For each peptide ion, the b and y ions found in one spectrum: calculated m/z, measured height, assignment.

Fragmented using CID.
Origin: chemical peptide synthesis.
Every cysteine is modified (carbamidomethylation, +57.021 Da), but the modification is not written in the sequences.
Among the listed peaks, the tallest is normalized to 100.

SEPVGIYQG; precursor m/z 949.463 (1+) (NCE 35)
Masse 367.161, Int. 7 y3
Masse 537.267, Int. 7 y5
Masse 583.309, Int. 18 b6
Masse 733.388, Int. 100 y7
Masse 746.372, Int. 22 b7
Masse 874.430, Int. 28 b8

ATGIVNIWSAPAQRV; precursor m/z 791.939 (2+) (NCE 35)
Masse 274.187, Int. 2 y2
Masse 343.198, Int. 2 b4
Masse 402.246, Int. 2 y3
Masse 442.266, Int. 4 b5
Masse 473.283, Int. 1 y4
Masse 556.309, Int. 3 b6
Masse 570.336, Int. 100 y5
Masse 571.309, Int. 23 y10(2+)
Masse 620.844, Int. 1 y11(2+)
Masse 641.373, Int. 37 y6
Masse 669.393, Int. 20 b7
Masse 705.896, Int. 2 y13(2+)
Masse 728.405, Int. 45 y7
Masse 733.399, Int. 13 b14(2+)
Masse 756.420, Int. 2 y14(2+)
Masse 855.472, Int. 14 b8
Masse 914.484, Int. 76 y8
Masse 942.504, Int. 11 b9
Masse 1013.541, Int. 28 b10
Masse 1027.568, Int. 11 y9
Masse 1141.611, Int. 23 y10
Masse 1181.631, Int. 1 b12
Masse 1240.680, Int. 13 y11
Masse 1309.690, Int. 2 b13

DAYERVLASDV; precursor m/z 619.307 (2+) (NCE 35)
Masse 187.071, Int. 2 b2
Masse 233.113, Int. 16 y2
Masse 318.143, Int. 2 b5(2+)
Masse 320.145, Int. 18 y3
Masse 350.135, Int. 2 b3
Masse 367.677, Int. 2 b6(2+)
Masse 380.222, Int. 1 y7(2+)
Masse 391.182, Int. 46 y4
Masse 424.219, Int. 1 b7(2+)
Masse 459.738, Int. 16 b8(2+)
Masse 479.177, Int. 4 b4
Masse 503.254, Int. 9 b9(2+)
Masse 504.266, Int. 17 y5
Masse 526.275, Int. 14 y9(2+)
Masse 560.767, Int. 40 b10(2+)
Masse 561.793, Int. 13 y10(2+)
Masse 603.335, Int. 16 y6
Masse 635.278, Int. 5 b5
Masse 734.347, Int. 17 b6
Masse 759.436, Int. 9 y7
Masse 847.431, Int. 100 b7
Masse 888.479, Int. 5 y8
Masse 918.468, Int. 54 b8
Masse 1005.500, Int. 26 b9
Masse 1051.542, Int. 4 y9
Masse 1120.527, Int. 7 b10
Masse 1122.579, Int. 2 y10

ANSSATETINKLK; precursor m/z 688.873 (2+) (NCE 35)
Masse 260.197, Int. 12 y2
Masse 273.119, Int. 4 b3
Masse 358.737, Int. 4 y6(2+)
Masse 360.151, Int. 2 b4
Masse 388.292, Int. 4 y3
Masse 423.258, Int. 1 y7(2+)
Masse 431.188, Int. 5 b5
Masse 473.782, Int. 4 y8(2+)
Masse 502.335, Int. 20 y4
Masse 509.301, Int. 5 y9(2+)
Masse 532.236, Int. 3 b6
Masse 552.817, Int. 26 y10(2+)
Masse 559.278, Int. 2 b11(2+)
Masse 596.333, Int. 100 y11(2+)
Masse 615.419, Int. 20 y5
Masse 653.354, Int. 30 y12(2+)
Masse 661.279, Int. 4 b7
Masse 716.466, Int. 40 y6
Masse 762.326, Int. 2 b8
Masse 845.509, Int. 35 y7
Masse 875.411, Int. 5 b9
Masse 946.557, Int. 79 y8
Masse 989.453, Int. 4 b10
Masse 1017.594, Int. 32 y9
Masse 1104.626, Int. 23 y10
Masse 1117.548, Int. 10 b11
Masse 1191.658, Int. 21 y11
Masse 1230.632, Int. 34 b12

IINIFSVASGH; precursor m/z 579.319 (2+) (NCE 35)
Masse 213.098, Int. 3 y2
Masse 227.175, Int. 32 b2
Masse 279.138, Int. 4 y6(2+)
Masse 300.130, Int. 69 y3
Masse 341.218, Int. 33 b3
Masse 371.167, Int. 9 y4
Masse 454.302, Int. 20 b4
Masse 466.235, Int. 24 y9(2+)
Masse 470.236, Int. 19 y5
Masse 522.777, Int. 41 y10(2+)
Masse 557.268, Int. 100 y6
Masse 601.371, Int. 9 b5
Masse 688.403, Int. 8 b6
Masse 704.336, Int. 67 y7
Masse 817.420, Int. 20 y8
Masse 858.508, Int. 95 b8
Masse 931.463, Int. 84 y9
Masse 945.540, Int. 4 b9
Masse 1044.547, Int. 7 y10

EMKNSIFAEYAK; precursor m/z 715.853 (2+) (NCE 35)
Masse 218.150, Int. 2 y2
Masse 261.090, Int. 2 b2
Masse 381.213, Int. 17 y3
Masse 389.185, Int. 2 b3
Masse 421.226, Int. 2 y7(2+)
Masse 425.710, Int. 2 b7(2+)
Masse 461.229, Int. 1 b8(2+)
Masse 503.228, Int. 8 b4
Masse 510.256, Int. 12 y4
Masse 525.750, Int. 1 b9(2+)
Masse 581.293, Int. 26 y5
Masse 585.811, Int. 65 y10(2+)
Masse 590.260, Int. 8 b5
Masse 607.282, Int. 2 b10(2+)
Masse 642.800, Int. 8 b11(2+)
Masse 651.332, Int. 100 y11(2+)
Masse 703.344, Int. 8 b6
Masse 728.361, Int. 58 y6
Masse 841.445, Int. 25 y7
Masse 850.413, Int. 2 b7
Masse 921.450, Int. 2 b8
Masse 928.477, Int. 40 y8
Masse 1042.520, Int. 69 y9
Masse 1050.492, Int. 6 b9
Masse 1170.615, Int. 10 y10
Masse 1213.556, Int. 4 b10
Masse 1284.593, Int. 9 b11
Masse 1301.656, Int. 14 y11